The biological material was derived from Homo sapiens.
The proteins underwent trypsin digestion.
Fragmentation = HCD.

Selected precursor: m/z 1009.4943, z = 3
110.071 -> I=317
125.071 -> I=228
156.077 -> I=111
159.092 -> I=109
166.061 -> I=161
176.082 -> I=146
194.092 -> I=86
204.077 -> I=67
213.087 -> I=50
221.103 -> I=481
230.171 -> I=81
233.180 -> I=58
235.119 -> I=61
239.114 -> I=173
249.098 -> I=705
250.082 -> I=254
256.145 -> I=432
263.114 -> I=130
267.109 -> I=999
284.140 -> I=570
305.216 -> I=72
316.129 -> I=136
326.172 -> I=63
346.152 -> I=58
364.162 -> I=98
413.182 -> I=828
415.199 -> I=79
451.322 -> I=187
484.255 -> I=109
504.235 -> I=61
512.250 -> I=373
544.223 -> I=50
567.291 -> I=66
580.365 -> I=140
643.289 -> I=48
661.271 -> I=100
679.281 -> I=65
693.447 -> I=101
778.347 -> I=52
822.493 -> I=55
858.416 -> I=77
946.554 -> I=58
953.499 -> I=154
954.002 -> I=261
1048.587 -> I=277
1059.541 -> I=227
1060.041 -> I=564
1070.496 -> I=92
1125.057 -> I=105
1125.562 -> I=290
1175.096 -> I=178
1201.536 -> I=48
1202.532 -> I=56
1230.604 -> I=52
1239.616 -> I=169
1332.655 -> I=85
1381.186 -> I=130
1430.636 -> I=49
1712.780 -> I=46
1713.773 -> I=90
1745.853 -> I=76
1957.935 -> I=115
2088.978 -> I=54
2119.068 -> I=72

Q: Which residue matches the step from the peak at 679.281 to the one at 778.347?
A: Gap 99.066: valine (V), residue mass 99.068.

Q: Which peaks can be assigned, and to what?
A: 267.109 b2, 413.182 internal PWE, 249.098 b2-H2O, 1060.041 y14++ iso1, 512.250 internal PWEV, 110.071 Imm-H, 1048.587 y6, 954.002 y12++ iso1, 1059.541 y14++, 451.322 y1, 239.114 a2, 953.499 y12++, 580.365 y2, 159.092 Imm-W, 1125.057 y15++, 693.447 y3, 661.271 b5-H2O, 364.162 b3, 415.199 internal WEV, 305.216 intact tag, 679.281 b5, 326.172 internal PDL, 346.152 b3-H2O, 822.493 y4, 1230.604 y17-NH3++, 778.347 b6, 643.289 internal PWEVM

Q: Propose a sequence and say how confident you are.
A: EHPWEVMPDLYFYRDPEEIEK[TMTpro]
Conf.: almost certain, 99%

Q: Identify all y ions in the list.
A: y1, y2, y3, y4, y6, y12, y14 and y15.

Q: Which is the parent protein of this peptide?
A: Small ribosomal subunit protein uS2B (RPSA2, A0A8I5KQE6), residues 192 to 212 (shared; other genes: 1).

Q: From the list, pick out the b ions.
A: b2, b3, b5 and b6.